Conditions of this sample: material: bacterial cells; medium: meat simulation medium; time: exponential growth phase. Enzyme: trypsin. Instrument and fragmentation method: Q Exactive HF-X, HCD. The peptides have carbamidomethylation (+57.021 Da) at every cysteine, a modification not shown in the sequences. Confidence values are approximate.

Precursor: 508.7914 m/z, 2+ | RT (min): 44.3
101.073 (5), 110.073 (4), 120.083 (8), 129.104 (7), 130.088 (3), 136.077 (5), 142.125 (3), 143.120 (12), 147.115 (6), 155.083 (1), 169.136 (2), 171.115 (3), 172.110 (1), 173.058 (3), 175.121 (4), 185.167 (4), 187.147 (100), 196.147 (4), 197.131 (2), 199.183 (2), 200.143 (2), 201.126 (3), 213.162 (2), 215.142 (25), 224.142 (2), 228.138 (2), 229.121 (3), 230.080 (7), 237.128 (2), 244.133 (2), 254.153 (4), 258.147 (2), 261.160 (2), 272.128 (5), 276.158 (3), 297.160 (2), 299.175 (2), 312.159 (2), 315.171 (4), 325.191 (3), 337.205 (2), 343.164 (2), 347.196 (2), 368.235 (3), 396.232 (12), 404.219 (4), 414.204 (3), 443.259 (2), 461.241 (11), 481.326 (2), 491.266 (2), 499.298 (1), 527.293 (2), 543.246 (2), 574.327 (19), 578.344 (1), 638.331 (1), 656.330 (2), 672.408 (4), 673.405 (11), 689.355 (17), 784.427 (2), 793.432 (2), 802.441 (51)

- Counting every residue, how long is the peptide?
  The peptide has 10 residues.

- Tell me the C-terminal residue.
  That is lysine (K).

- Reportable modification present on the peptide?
  No, none.

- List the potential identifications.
  1. TILDIGGAEK - 0.99

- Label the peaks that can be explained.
  187.147 → a2
802.441 → y8
215.142 → b2
574.327 → y6
689.355 → y7
143.120 → internal-IG-28
461.241 → y5
129.104 → y1-18
147.115 → y1
404.219 → y4
201.126 → internal-LD-28
276.158 → y2
229.121 → internal-LD
171.115 → internal-IG
130.088 → y1-17
258.147 → y2-18
347.196 → y3
343.164 → internal-DIGG
197.131 → b2-18
299.175 → internal-IGGA
228.138 → internal-IGG
443.259 → b4
784.427 → y8-18

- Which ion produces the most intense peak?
  m/z 187.147 = a2; the first 2 residues (TI), charge 1+, minus CO.

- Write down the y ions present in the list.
  y1, y2, y3, y4, y5, y6, y7 and y8.

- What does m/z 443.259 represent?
  mz=443.259; ion=b4; description=the first 4 residues (TILD), charge 1+